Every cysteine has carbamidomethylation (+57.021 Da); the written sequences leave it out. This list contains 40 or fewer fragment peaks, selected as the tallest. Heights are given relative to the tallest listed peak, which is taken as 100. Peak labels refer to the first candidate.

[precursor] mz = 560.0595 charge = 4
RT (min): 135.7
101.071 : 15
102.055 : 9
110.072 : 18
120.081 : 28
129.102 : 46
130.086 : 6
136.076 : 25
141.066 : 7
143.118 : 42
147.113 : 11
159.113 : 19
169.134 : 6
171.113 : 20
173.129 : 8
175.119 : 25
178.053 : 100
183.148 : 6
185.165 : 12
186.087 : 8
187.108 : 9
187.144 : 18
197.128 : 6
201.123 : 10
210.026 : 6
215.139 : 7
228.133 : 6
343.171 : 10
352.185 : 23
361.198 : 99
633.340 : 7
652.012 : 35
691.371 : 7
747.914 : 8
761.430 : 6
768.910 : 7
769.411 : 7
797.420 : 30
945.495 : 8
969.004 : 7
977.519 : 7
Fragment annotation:
175.119 → y1 +R
361.198 → y2 +W
352.185 → y5++ +ARD
945.495 → y7 +LE
977.519 → y17++
652.012 → y17+++
171.113 → b2 +LG
691.371 → y11-NH3++
747.914 → y12-NH3++
969.004 → y17-NH3++
143.118 → a2
186.087 → GGA internal
228.133 → GIG internal
343.171 → ARD internal
101.071 → Q immonium
102.055 → E immonium
Leading candidate: LGIGGAQELSLRPLEARDWR
Probability: 0.90
PTMs: none
Calculated monoisotopic mass: 2236.2076 Da
Precursor error: +0.6 ppm
Share of listed intensity explained: 45%
Bonds covered: 6 of 19
From protein: Phostensin (PPP1R18, Q6NYC8)
Position in protein: 154-173
Organism: Homo sapiens

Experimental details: The origin of the sample is Homo sapiens. Sample conditions: material: peripheral blood mononuclear cells; treatment: inflammatory stimulation plus dexamethasone; extract: nuclear proteins; method: Q Exactive LC-MS/MS. The enzyme used for digestion was trypsin. For these spectra the fragmentation method was HCD.